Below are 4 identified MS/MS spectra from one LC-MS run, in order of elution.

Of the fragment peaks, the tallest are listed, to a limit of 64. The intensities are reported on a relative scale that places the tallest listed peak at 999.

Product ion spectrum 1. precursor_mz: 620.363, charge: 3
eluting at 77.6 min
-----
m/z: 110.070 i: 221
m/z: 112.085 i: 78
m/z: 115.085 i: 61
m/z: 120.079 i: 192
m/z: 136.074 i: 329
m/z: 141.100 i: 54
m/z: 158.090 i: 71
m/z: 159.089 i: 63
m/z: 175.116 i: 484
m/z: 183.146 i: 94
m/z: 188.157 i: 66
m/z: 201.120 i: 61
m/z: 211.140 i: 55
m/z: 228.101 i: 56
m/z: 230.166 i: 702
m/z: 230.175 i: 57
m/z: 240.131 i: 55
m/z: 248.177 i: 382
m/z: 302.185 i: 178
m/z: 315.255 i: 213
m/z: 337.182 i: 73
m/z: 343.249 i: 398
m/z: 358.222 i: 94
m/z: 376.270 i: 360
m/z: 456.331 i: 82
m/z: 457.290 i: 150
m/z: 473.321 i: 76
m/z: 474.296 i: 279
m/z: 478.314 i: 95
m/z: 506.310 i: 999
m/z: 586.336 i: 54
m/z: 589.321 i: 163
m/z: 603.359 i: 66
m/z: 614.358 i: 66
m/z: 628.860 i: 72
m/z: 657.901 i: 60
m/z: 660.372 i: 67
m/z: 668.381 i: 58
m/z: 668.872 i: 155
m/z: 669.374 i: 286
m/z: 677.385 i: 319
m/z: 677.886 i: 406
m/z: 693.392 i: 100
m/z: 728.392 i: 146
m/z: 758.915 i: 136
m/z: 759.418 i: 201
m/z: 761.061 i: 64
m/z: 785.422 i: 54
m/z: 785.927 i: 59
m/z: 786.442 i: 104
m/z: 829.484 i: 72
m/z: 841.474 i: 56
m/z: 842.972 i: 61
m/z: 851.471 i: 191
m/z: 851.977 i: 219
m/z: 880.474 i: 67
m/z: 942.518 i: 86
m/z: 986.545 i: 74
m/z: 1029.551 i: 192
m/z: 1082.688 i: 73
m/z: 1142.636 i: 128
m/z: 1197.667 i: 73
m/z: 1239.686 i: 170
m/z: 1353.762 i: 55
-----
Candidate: [TMT6plex]-LYPPLSTIRDVSLR
Match confidence: very strong
Formula: C82[13C]4H144N21[15N]O23 | Protein: NADP-dependent malic enzyme, mitochondrial (Me3, Q8BMF3) | Location: 534-547 | Observed mass: 1858.067 Da
Interpreted peaks:
-----
m/z: 110.070 i: 221 assignment: unassigned
m/z: 112.085 i: 78 assignment: imm R-NH3
m/z: 115.085 i: 61 assignment: unassigned
m/z: 120.079 i: 192 assignment: unassigned
m/z: 136.074 i: 329 assignment: imm Y
m/z: 141.100 i: 54 assignment: unassigned
m/z: 158.090 i: 71 assignment: y1-NH3
m/z: 159.089 i: 63 assignment: unassigned
m/z: 175.116 i: 484 assignment: y1
m/z: 183.146 i: 94 assignment: internal-PL-CO
m/z: 188.157 i: 66 assignment: unassigned
m/z: 201.120 i: 61 assignment: internal-LS
m/z: 211.140 i: 55 assignment: internal-PL
m/z: 228.101 i: 56 assignment: unassigned
m/z: 230.166 i: 702 assignment: tag ion
m/z: 230.175 i: 57 assignment: unassigned
m/z: 240.131 i: 55 assignment: unassigned
m/z: 248.177 i: 382 assignment: unassigned
m/z: 302.185 i: 178 assignment: unassigned
m/z: 315.255 i: 213 assignment: a1
m/z: 337.182 i: 73 assignment: unassigned
m/z: 343.249 i: 398 assignment: b1
m/z: 358.222 i: 94 assignment: unassigned
m/z: 376.270 i: 360 assignment: unassigned
m/z: 456.331 i: 82 assignment: unassigned
m/z: 457.290 i: 150 assignment: unassigned
m/z: 473.321 i: 76 assignment: unassigned
m/z: 474.296 i: 279 assignment: y4
m/z: 478.314 i: 95 assignment: a2
m/z: 506.310 i: 999 assignment: b2
m/z: 586.336 i: 54 assignment: unassigned
m/z: 589.321 i: 163 assignment: y5
m/z: 603.359 i: 66 assignment: b3
m/z: 614.358 i: 66 assignment: parent-H2O³⁺
m/z: 628.860 i: 72 assignment: y11²⁺
m/z: 657.901 i: 60 assignment: unassigned
m/z: 660.372 i: 67 assignment: unassigned
m/z: 668.381 i: 58 assignment: y12-H2O²⁺
m/z: 668.872 i: 155 assignment: y12-NH3²⁺
m/z: 669.374 i: 286 assignment: unassigned
m/z: 677.385 i: 319 assignment: y12²⁺
m/z: 677.886 i: 406 assignment: y12²⁺+i
m/z: 693.392 i: 100 assignment: b10²⁺
m/z: 728.392 i: 146 assignment: y6-NH3
m/z: 758.915 i: 136 assignment: y13²⁺
m/z: 759.418 i: 201 assignment: y13²⁺+i
m/z: 761.061 i: 64 assignment: unassigned
m/z: 785.422 i: 54 assignment: unassigned
m/z: 785.927 i: 59 assignment: unassigned
m/z: 786.442 i: 104 assignment: b12²⁺
m/z: 829.484 i: 72 assignment: unassigned
m/z: 841.474 i: 56 assignment: y7-NH3
m/z: 842.972 i: 61 assignment: unassigned
m/z: 851.471 i: 191 assignment: unassigned
m/z: 851.977 i: 219 assignment: unassigned
m/z: 880.474 i: 67 assignment: unassigned
m/z: 942.518 i: 86 assignment: y8-NH3
m/z: 986.545 i: 74 assignment: unassigned
m/z: 1029.551 i: 192 assignment: y9-NH3
m/z: 1082.688 i: 73 assignment: unassigned
m/z: 1142.636 i: 128 assignment: y10-NH3
m/z: 1197.667 i: 73 assignment: unassigned
m/z: 1239.686 i: 170 assignment: y11-NH3
m/z: 1353.762 i: 55 assignment: y12
-----

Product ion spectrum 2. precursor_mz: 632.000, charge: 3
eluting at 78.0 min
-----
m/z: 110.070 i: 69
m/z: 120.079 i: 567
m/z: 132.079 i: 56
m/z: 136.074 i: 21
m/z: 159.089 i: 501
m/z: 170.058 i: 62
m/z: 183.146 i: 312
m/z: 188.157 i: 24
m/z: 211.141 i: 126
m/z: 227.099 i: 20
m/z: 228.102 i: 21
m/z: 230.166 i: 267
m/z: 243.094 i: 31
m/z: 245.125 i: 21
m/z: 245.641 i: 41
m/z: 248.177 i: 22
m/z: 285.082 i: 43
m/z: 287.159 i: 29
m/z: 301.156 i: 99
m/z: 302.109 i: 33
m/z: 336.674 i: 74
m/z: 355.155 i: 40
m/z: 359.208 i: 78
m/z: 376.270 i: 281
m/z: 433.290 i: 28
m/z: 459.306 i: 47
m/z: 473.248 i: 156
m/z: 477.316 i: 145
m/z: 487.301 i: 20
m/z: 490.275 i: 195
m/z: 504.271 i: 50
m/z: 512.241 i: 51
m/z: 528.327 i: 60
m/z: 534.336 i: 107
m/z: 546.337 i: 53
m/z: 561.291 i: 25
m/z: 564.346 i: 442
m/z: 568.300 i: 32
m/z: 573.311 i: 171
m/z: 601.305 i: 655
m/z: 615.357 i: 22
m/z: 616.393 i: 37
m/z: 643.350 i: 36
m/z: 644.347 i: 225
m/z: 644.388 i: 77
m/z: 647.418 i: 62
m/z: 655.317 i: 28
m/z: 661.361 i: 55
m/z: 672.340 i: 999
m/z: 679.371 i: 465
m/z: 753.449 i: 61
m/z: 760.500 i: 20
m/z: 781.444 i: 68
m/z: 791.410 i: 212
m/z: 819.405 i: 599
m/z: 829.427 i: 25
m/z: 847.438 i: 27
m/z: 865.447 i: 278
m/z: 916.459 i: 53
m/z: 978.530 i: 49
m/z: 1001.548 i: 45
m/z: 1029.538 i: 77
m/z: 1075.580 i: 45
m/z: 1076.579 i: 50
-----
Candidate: [TMT6plex]-ENQAFPLWDSTK[TMT6plex]
Match confidence: very strong
Formula: C81[13C]8H134N18[15N]2O25 | Protein: DmX-like protein 1 (Dmxl1, Q6PNC0) | Location: 1176-1187 | Observed mass: 1892.978 Da
Interpreted peaks:
-----
m/z: 110.070 i: 69 assignment: unassigned
m/z: 120.079 i: 567 assignment: imm F
m/z: 132.079 i: 56 assignment: unassigned
m/z: 136.074 i: 21 assignment: unassigned
m/z: 159.089 i: 501 assignment: imm W
m/z: 170.058 i: 62 assignment: unassigned
m/z: 183.146 i: 312 assignment: internal-PL-CO
m/z: 188.157 i: 24 assignment: unassigned
m/z: 211.141 i: 126 assignment: internal-PL
m/z: 227.099 i: 20 assignment: unassigned
m/z: 228.102 i: 21 assignment: unassigned
m/z: 230.166 i: 267 assignment: tag ion
m/z: 243.094 i: 31 assignment: unassigned
m/z: 245.125 i: 21 assignment: internal-FP
m/z: 245.641 i: 41 assignment: unassigned
m/z: 248.177 i: 22 assignment: unassigned
m/z: 285.082 i: 43 assignment: unassigned
m/z: 287.159 i: 29 assignment: unassigned
m/z: 301.156 i: 99 assignment: unassigned
m/z: 302.109 i: 33 assignment: internal-WD
m/z: 336.674 i: 74 assignment: unassigned
m/z: 355.155 i: 40 assignment: unassigned
m/z: 359.208 i: 78 assignment: b1
m/z: 376.270 i: 281 assignment: y1
m/z: 433.290 i: 28 assignment: unassigned
m/z: 459.306 i: 47 assignment: y2-H2O
m/z: 473.248 i: 156 assignment: b2
m/z: 477.316 i: 145 assignment: y2
m/z: 487.301 i: 20 assignment: unassigned
m/z: 490.275 i: 195 assignment: unassigned
m/z: 504.271 i: 50 assignment: unassigned
m/z: 512.241 i: 51 assignment: internal-PLWD
m/z: 528.327 i: 60 assignment: unassigned
m/z: 534.336 i: 107 assignment: unassigned
m/z: 546.337 i: 53 assignment: y3-H2O
m/z: 561.291 i: 25 assignment: unassigned
m/z: 564.346 i: 442 assignment: y3
m/z: 568.300 i: 32 assignment: unassigned
m/z: 573.311 i: 171 assignment: a3
m/z: 601.305 i: 655 assignment: b3
m/z: 615.357 i: 22 assignment: unassigned
m/z: 616.393 i: 37 assignment: unassigned
m/z: 643.350 i: 36 assignment: unassigned
m/z: 644.347 i: 225 assignment: a4
m/z: 644.388 i: 77 assignment: unassigned
m/z: 647.418 i: 62 assignment: unassigned
m/z: 655.317 i: 28 assignment: b4-NH3
m/z: 661.361 i: 55 assignment: y4-H2O
m/z: 672.340 i: 999 assignment: b4
m/z: 679.371 i: 465 assignment: y4
m/z: 753.449 i: 61 assignment: unassigned
m/z: 760.500 i: 20 assignment: unassigned
m/z: 781.444 i: 68 assignment: unassigned
m/z: 791.410 i: 212 assignment: a5
m/z: 819.405 i: 599 assignment: b5
m/z: 829.427 i: 25 assignment: unassigned
m/z: 847.438 i: 27 assignment: y5-H2O
m/z: 865.447 i: 278 assignment: y5
m/z: 916.459 i: 53 assignment: b6
m/z: 978.530 i: 49 assignment: y6
m/z: 1001.548 i: 45 assignment: a7
m/z: 1029.538 i: 77 assignment: b7
m/z: 1075.580 i: 45 assignment: y7
m/z: 1076.579 i: 50 assignment: y7+i
-----

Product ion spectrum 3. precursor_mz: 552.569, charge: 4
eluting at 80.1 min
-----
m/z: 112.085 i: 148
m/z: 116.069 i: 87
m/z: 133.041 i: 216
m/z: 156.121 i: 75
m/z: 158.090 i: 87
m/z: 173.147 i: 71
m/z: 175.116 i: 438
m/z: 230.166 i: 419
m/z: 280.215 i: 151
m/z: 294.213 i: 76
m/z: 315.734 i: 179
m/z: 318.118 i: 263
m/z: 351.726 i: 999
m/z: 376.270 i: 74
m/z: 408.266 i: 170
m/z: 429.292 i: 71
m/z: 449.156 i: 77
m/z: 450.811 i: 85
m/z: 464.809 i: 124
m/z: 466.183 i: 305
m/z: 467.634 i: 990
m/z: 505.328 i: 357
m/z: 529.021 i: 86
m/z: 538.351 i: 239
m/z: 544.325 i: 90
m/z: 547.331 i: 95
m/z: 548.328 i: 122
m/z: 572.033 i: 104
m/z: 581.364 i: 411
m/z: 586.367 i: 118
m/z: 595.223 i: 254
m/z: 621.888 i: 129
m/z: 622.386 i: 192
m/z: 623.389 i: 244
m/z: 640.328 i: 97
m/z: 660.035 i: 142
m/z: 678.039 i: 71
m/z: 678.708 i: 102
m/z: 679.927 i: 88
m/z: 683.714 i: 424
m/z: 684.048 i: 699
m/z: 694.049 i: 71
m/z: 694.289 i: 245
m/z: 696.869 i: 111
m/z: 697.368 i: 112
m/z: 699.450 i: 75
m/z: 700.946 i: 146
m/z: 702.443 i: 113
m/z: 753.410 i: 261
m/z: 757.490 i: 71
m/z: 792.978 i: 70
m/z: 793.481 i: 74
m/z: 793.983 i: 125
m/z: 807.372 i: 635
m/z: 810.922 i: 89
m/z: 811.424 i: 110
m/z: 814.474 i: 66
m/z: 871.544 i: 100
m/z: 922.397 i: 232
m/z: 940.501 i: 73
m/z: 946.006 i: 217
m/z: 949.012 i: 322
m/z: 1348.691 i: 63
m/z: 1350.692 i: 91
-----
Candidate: [TMT6plex]-K[TMT6plex]DILK[TMT6plex]DLVEMC[Carbamidomethyl]R
Match confidence: very strong
Formula: C88[13C]12H174N21[15N]3O26S2 | Protein: Vacuolar protein sorting-associated protein 35 (Vps35, Q9EQH3) | Location: 127-138 | Observed mass: 2206.247 Da
Interpreted peaks:
-----
m/z: 112.085 i: 148 assignment: imm R-NH3
m/z: 116.069 i: 87 assignment: unassigned
m/z: 133.041 i: 216 assignment: imm C(cam)
m/z: 156.121 i: 75 assignment: unassigned
m/z: 158.090 i: 87 assignment: y1-NH3
m/z: 173.147 i: 71 assignment: unassigned
m/z: 175.116 i: 438 assignment: y1
m/z: 230.166 i: 419 assignment: tag ion
m/z: 280.215 i: 151 assignment: unassigned
m/z: 294.213 i: 76 assignment: b1²⁺
m/z: 315.734 i: 179 assignment: unassigned
m/z: 318.118 i: 263 assignment: y2-NH3
m/z: 351.726 i: 999 assignment: b2²⁺
m/z: 376.270 i: 74 assignment: unassigned
m/z: 408.266 i: 170 assignment: b3²⁺
m/z: 429.292 i: 71 assignment: b5³⁺
m/z: 449.156 i: 77 assignment: y3-NH3
m/z: 450.811 i: 85 assignment: unassigned
m/z: 464.809 i: 124 assignment: b4²⁺
m/z: 466.183 i: 305 assignment: y3
m/z: 467.634 i: 990 assignment: b6³⁺
m/z: 505.328 i: 357 assignment: b7³⁺
m/z: 529.021 i: 86 assignment: unassigned
m/z: 538.351 i: 239 assignment: b8³⁺
m/z: 544.325 i: 90 assignment: unassigned
m/z: 547.331 i: 95 assignment: unassigned
m/z: 548.328 i: 122 assignment: unassigned
m/z: 572.033 i: 104 assignment: unassigned
m/z: 581.364 i: 411 assignment: b9³⁺
m/z: 586.367 i: 118 assignment: internal-LK[TMT6plex]D
m/z: 595.223 i: 254 assignment: y4
m/z: 621.888 i: 129 assignment: unassigned
m/z: 622.386 i: 192 assignment: unassigned
m/z: 623.389 i: 244 assignment: unassigned
m/z: 640.328 i: 97 assignment: y8²⁺
m/z: 660.035 i: 142 assignment: unassigned
m/z: 678.039 i: 71 assignment: unassigned
m/z: 678.708 i: 102 assignment: unassigned
m/z: 679.927 i: 88 assignment: unassigned
m/z: 683.714 i: 424 assignment: unassigned
m/z: 684.048 i: 699 assignment: unassigned
m/z: 694.049 i: 71 assignment: unassigned
m/z: 694.289 i: 245 assignment: y5
m/z: 696.869 i: 111 assignment: y9²⁺
m/z: 697.368 i: 112 assignment: y9²⁺+i
m/z: 699.450 i: 75 assignment: internal-DILK[TMT6plex]
m/z: 700.946 i: 146 assignment: b6²⁺
m/z: 702.443 i: 113 assignment: b2
m/z: 753.410 i: 261 assignment: y10²⁺
m/z: 757.490 i: 71 assignment: b7²⁺
m/z: 792.978 i: 70 assignment: unassigned
m/z: 793.481 i: 74 assignment: unassigned
m/z: 793.983 i: 125 assignment: unassigned
m/z: 807.372 i: 635 assignment: y6
m/z: 810.922 i: 89 assignment: y11²⁺
m/z: 811.424 i: 110 assignment: y11²⁺+i
m/z: 814.474 i: 66 assignment: unassigned
m/z: 871.544 i: 100 assignment: b9²⁺
m/z: 922.397 i: 232 assignment: y7
m/z: 940.501 i: 73 assignment: unassigned
m/z: 946.006 i: 217 assignment: unassigned
m/z: 949.012 i: 322 assignment: unassigned
m/z: 1348.691 i: 63 assignment: unassigned
m/z: 1350.692 i: 91 assignment: unassigned
-----

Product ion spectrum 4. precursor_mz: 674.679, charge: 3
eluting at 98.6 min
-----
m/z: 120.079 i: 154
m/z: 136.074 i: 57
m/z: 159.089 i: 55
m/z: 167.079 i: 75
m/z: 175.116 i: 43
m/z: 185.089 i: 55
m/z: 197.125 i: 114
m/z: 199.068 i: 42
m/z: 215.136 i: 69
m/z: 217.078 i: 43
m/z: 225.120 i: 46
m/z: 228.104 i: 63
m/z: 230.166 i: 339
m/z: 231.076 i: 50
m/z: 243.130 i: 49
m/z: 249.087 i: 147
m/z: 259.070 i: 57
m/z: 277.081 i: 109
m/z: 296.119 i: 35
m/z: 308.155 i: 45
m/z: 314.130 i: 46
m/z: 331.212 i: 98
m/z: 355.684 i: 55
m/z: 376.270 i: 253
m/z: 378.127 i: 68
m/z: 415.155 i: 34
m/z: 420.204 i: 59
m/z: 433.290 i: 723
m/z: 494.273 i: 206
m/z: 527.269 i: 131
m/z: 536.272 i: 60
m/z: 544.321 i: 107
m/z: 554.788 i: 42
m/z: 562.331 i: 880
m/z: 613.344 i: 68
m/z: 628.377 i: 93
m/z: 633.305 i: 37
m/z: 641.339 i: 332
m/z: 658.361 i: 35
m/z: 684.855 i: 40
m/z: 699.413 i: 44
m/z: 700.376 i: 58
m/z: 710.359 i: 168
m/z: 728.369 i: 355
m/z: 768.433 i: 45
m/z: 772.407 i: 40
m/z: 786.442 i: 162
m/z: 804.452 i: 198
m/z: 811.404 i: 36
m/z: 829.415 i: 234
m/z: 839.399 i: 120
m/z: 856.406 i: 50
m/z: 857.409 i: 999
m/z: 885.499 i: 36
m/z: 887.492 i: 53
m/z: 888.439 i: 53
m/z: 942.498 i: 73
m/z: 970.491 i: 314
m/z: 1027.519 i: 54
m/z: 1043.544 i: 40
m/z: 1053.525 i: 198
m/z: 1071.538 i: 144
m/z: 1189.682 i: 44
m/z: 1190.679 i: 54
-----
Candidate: [TMT6plex]-TYFSELTM[Oxidation]ELEGK[TMT6plex]
Match confidence: very strong
Formula: C85[13C]8H146N16[15N]2O29S | Protein: Microtubule-actin cross-linking factor 1, isoforms 1/2/3/4 (Macf1, Q9QXZ0) | Location: 720-732 | Observed mass: 2021.015 Da
Interpreted peaks:
-----
m/z: 120.079 i: 154 assignment: imm F
m/z: 136.074 i: 57 assignment: imm Y
m/z: 159.089 i: 55 assignment: unassigned
m/z: 167.079 i: 75 assignment: unassigned
m/z: 175.116 i: 43 assignment: unassigned
m/z: 185.089 i: 55 assignment: unassigned
m/z: 197.125 i: 114 assignment: internal-LT-H2O
m/z: 199.068 i: 42 assignment: internal-SE-H2O
m/z: 215.136 i: 69 assignment: internal-LT
m/z: 217.078 i: 43 assignment: internal-SE
m/z: 225.120 i: 46 assignment: internal-EL-H2O
m/z: 228.104 i: 63 assignment: unassigned
m/z: 230.166 i: 339 assignment: tag ion
m/z: 231.076 i: 50 assignment: internal-TM[Oxidation]-H2O
m/z: 243.130 i: 49 assignment: internal-EL
m/z: 249.087 i: 147 assignment: internal-TM[Oxidation]
m/z: 259.070 i: 57 assignment: internal-M[Oxidation]E-H2O
m/z: 277.081 i: 109 assignment: internal-M[Oxidation]E
m/z: 296.119 i: 35 assignment: unassigned
m/z: 308.155 i: 45 assignment: unassigned
m/z: 314.130 i: 46 assignment: unassigned
m/z: 331.212 i: 98 assignment: b1
m/z: 355.684 i: 55 assignment: unassigned
m/z: 376.270 i: 253 assignment: y1
m/z: 378.127 i: 68 assignment: internal-TM[Oxidation]E
m/z: 415.155 i: 34 assignment: unassigned
m/z: 420.204 i: 59 assignment: unassigned
m/z: 433.290 i: 723 assignment: y2
m/z: 494.273 i: 206 assignment: b2
m/z: 527.269 i: 131 assignment: unassigned
m/z: 536.272 i: 60 assignment: unassigned
m/z: 544.321 i: 107 assignment: y3-H2O
m/z: 554.788 i: 42 assignment: unassigned
m/z: 562.331 i: 880 assignment: y3
m/z: 613.344 i: 68 assignment: a3
m/z: 628.377 i: 93 assignment: unassigned
m/z: 633.305 i: 37 assignment: unassigned
m/z: 641.339 i: 332 assignment: b3
m/z: 658.361 i: 35 assignment: unassigned
m/z: 684.855 i: 40 assignment: unassigned
m/z: 699.413 i: 44 assignment: unassigned
m/z: 700.376 i: 58 assignment: a4
m/z: 710.359 i: 168 assignment: b4-H2O
m/z: 728.369 i: 355 assignment: b4
m/z: 768.433 i: 45 assignment: unassigned
m/z: 772.407 i: 40 assignment: unassigned
m/z: 786.442 i: 162 assignment: y5-H2O
m/z: 804.452 i: 198 assignment: y5
m/z: 811.404 i: 36 assignment: unassigned
m/z: 829.415 i: 234 assignment: a5
m/z: 839.399 i: 120 assignment: b5-H2O
m/z: 856.406 i: 50 assignment: unassigned
m/z: 857.409 i: 999 assignment: b5
m/z: 885.499 i: 36 assignment: unassigned
m/z: 887.492 i: 53 assignment: y6-CH4SO
m/z: 888.439 i: 53 assignment: unassigned
m/z: 942.498 i: 73 assignment: a6
m/z: 970.491 i: 314 assignment: b6
m/z: 1027.519 i: 54 assignment: unassigned
m/z: 1043.544 i: 40 assignment: a7
m/z: 1053.525 i: 198 assignment: b7-H2O
m/z: 1071.538 i: 144 assignment: b7
m/z: 1189.682 i: 44 assignment: unassigned
m/z: 1190.679 i: 54 assignment: unassigned
-----

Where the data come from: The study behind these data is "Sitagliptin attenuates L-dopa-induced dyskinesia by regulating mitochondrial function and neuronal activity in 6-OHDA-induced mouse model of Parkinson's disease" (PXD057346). organism=Mus musculus. Recorded for this sample: run type: fraction series; material: striatum; mixed conditions: vehicle + L-dopa and sitagliptin + L-dopa; fraction: fraction 01. Proteolytic enzyme: trypsin. These are HCD spectra acquired on Orbitrap Exploris 240.